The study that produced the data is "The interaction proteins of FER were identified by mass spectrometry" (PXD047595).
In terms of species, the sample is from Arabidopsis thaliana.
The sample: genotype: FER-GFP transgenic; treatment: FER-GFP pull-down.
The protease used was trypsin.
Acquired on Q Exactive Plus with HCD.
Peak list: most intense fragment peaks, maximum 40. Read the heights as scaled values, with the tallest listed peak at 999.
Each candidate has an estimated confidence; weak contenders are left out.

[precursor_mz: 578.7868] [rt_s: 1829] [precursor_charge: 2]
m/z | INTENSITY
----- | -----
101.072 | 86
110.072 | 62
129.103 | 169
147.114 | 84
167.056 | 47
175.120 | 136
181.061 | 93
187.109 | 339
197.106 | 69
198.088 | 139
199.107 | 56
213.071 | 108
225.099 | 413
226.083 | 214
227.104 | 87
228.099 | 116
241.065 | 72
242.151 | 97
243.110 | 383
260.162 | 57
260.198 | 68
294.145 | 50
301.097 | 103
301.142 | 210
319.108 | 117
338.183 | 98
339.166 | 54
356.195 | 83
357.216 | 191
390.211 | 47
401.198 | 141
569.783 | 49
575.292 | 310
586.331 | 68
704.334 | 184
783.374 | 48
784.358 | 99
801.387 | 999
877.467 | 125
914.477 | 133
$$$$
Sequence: QNLPEGQQSR (0.99)
Modified residues: none | Calculated mass: 1155.5632 Da | Precursor error: -3.6 ppm | Share of listed intensity explained: 60% | Source protein: Rhodanese-like domain-containing protein 14, chloroplastic (At4g27700, Q94A65) | Species: Arabidopsis thaliana | Termini: one end was not made by the enzyme
Fragment matches:
a1	101.07
y1	175.12
int. PE-CO	199.11
b2-H2O	225.10
b2-NH3	226.08
int. PE	227.10
b2	243.11
b3-H2O	338.18
b3-NH3	339.17
b3	356.20
y3	390.21
y7++	401.20
parent-H2O++	569.78
y5	575.29
y6	704.33
y7-H2O	783.37
y7-NH3	784.36
y7	801.39
y8	914.48